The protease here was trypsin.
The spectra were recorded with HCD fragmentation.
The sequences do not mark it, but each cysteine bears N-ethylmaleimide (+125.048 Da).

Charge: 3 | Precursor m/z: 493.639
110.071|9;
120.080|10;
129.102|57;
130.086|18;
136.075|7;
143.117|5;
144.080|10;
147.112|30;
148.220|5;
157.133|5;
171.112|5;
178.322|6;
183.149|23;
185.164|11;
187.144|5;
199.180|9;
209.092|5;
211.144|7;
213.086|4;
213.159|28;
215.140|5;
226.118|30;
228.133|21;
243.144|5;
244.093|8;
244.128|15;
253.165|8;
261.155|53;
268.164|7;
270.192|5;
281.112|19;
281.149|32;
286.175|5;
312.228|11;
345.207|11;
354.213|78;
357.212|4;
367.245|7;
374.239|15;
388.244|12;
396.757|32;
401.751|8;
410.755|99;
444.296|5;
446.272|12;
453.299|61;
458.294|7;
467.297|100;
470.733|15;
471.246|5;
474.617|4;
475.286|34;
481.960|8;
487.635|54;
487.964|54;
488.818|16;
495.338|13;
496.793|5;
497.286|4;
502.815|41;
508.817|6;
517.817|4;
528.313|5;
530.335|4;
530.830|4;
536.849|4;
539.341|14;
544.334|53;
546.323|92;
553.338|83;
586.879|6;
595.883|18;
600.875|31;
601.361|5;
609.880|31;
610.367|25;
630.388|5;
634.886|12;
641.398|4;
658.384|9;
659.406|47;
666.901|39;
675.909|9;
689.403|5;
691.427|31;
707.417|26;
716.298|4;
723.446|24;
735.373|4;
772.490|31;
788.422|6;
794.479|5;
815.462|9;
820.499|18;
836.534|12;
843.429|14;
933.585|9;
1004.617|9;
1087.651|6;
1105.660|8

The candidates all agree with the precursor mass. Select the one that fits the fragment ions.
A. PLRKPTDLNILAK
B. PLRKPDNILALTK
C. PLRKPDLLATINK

C: PLRKPDLLATINK.

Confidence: 0.99
Assignments:
129.102  y1-H2O
130.086  y1-NH3
147.112  y1
183.149  a2
187.144  int. TI-CO
211.144  b2
213.086  int. PD
215.140  int. TI
228.133  int. IN
243.144  y2-H2O
244.128  y2-NH3
261.155  y2
268.164  int. LAT-H2O
270.192  int. LR
286.175  int. LAT
345.207  b6-H2O++
354.213  b6++
357.212  y3-NH3
367.245  b3
374.239  y3
401.751  b7-H2O++
410.755  b7++
458.294  b8-H2O++
467.297  b8++
475.286  y4
487.635  prec-H2O+++
487.964  prec-NH3+++
495.338  b4
502.815  b9++
528.313  y5-H2O
544.334  b10-H2O++
546.323  y5
553.338  b10++
600.875  b11-H2O++
601.361  b11-NH3++
609.880  b11++
634.886  y11++
641.398  y6-H2O
658.384  b12-NH3++
659.406  y6
666.901  b12++
689.403  b6-H2O
691.427  y12++
707.417  b6
772.490  y7
820.499  b7
933.585  b8
1004.617  b9
1087.651  b10-H2O
1105.660  b10